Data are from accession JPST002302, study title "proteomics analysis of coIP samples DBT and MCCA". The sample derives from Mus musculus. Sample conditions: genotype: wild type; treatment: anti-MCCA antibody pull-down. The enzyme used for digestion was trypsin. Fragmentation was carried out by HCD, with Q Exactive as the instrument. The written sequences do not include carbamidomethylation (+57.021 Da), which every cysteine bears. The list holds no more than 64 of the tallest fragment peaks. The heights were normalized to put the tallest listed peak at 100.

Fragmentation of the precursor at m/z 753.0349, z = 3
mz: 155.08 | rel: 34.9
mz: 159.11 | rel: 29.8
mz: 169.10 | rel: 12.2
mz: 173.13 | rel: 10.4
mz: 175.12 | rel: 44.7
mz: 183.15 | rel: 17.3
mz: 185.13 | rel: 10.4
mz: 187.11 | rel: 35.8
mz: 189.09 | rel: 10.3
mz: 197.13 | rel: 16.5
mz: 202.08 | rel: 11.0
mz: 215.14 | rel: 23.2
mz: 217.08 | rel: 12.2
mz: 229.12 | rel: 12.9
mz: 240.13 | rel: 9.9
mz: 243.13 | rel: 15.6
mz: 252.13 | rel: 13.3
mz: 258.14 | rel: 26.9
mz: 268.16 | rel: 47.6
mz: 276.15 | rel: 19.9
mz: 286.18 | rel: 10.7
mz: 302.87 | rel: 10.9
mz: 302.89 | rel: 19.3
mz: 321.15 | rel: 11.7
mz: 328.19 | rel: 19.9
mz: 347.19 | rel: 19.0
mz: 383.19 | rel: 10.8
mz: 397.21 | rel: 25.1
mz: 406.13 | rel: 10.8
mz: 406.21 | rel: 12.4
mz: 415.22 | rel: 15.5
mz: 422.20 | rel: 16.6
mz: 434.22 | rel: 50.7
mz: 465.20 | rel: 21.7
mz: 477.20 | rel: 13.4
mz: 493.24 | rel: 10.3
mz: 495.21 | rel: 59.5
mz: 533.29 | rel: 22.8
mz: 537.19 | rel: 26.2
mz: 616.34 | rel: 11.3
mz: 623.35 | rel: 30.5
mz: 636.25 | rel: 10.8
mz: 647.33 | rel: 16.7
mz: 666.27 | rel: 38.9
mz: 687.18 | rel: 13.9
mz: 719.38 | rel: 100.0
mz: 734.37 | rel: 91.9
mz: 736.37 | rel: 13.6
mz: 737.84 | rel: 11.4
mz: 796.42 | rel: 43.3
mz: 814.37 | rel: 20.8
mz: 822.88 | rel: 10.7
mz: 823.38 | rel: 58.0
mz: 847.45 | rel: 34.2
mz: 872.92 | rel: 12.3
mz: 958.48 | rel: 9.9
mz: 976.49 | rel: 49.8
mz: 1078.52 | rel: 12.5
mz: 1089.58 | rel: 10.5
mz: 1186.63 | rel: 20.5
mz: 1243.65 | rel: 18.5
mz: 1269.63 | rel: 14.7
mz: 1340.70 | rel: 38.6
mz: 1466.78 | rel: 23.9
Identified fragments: 719.38 = y(14)^2; 734.37 = y(7); 434.22 = y(4); 976.49 = y(9); 268.16 = b(3)-18; 796.42 = y(16)^2; 666.27 = b(6); 1340.70 = y(13); 187.11 = b(2); 155.08 = int PG; 847.45 = y(8); 159.11 = a(2); 258.14 = y(2)-18; 397.21 = int GPIE; 215.14 = int IE-28; 533.29 = y(5); 1186.63 = y(11); 276.15 = y(2); 347.19 = y(3); 1243.65 = y(12); 647.33 = y(6); 197.13 = int VP; 243.13 = int IE; 252.13 = int PGP; 406.21 = int PGPPG; 169.10 = b(2)-18; 202.08 = int SN; 286.18 = b(3); 1089.58 = y(10); 958.48 = y(9)-18
Top candidate: VSVLDVPGPPGPIEISNVSAEK plus an iron(III) ion in place of three protons (+52.911 Da), site not determined
Assignment confidence: probable